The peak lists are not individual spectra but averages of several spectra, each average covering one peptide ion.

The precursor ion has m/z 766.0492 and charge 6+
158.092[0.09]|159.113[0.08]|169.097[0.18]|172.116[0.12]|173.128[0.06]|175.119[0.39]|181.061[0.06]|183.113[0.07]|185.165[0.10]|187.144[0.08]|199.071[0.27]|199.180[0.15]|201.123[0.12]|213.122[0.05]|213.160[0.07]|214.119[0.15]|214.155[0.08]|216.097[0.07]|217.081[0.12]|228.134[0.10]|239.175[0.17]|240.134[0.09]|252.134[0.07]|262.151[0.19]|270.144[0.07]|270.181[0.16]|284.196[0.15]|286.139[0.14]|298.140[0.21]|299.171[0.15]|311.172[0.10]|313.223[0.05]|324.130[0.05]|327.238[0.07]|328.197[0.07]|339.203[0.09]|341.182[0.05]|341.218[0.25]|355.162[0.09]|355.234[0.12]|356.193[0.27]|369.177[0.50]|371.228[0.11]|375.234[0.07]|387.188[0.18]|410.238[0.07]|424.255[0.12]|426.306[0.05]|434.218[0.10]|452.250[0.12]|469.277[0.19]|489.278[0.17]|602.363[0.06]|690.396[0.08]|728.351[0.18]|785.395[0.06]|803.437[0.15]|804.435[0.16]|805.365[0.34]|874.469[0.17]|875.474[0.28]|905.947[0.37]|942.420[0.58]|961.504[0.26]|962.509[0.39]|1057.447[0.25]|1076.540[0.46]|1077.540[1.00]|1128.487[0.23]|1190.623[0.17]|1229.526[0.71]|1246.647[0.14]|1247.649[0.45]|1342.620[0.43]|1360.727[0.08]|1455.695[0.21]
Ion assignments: [(175.119, "y1"), (434.218, "y3"), (805.365, "y7"), (942.420, "y8"), (1057.447, "y9"), (1128.487, "y10"), (1229.526, "y11"), (1342.620, "y12"), (1455.695, "y13"), (728.351, "y13 2+"), (905.947, "y17 2+"), (158.092, "y1-NH3"), (183.113, "b2-CH4SO"), (214.119, "VGG internal"), (299.171, "GQL internal"), (324.130, "ADH internal"), (355.234, "QLL internal"), (356.193, "GGQL internal"), (387.188, "AVES internal")]
Top candidate: VM(+15.99)EAAVKAVEALDHC(+57.02)VEEVAKAVESVGGQLLITADHGNAEQMR (uncertain)

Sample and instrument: Sample source (organism): Escherichia coli. Spectra were acquired by HCD fragmentation.